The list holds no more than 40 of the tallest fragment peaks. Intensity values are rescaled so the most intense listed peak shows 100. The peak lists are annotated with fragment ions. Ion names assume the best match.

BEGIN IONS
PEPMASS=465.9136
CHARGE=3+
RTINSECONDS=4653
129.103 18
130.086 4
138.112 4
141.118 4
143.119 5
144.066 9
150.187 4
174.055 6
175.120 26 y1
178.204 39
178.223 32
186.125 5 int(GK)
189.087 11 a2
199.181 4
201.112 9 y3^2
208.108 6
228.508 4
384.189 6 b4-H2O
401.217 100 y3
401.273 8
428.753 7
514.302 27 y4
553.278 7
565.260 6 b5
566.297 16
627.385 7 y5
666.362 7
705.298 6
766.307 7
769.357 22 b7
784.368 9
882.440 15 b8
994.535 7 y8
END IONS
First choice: DTGKYGFLLPER [high]
Elemental formula: C64H98N16O19 | Error: -0.3 ppm | Matched intensity: 54% | Neutral mass: 1394.719 Da | Order not shown by the fragments: D1-K4, G6-F7, P10-E11

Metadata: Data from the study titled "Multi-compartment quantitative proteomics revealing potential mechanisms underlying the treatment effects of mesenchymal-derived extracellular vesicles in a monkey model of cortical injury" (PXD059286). Sample species: Macaca mulatta. The sample: material: depleted plasma; health: cortical injury of primary motor cortex; time: 14 days after injury (before second infusion). Enzyme used for proteolysis: trypsin. MS instrument: Orbitrap Fusion Lumos | fragmentation: HCD.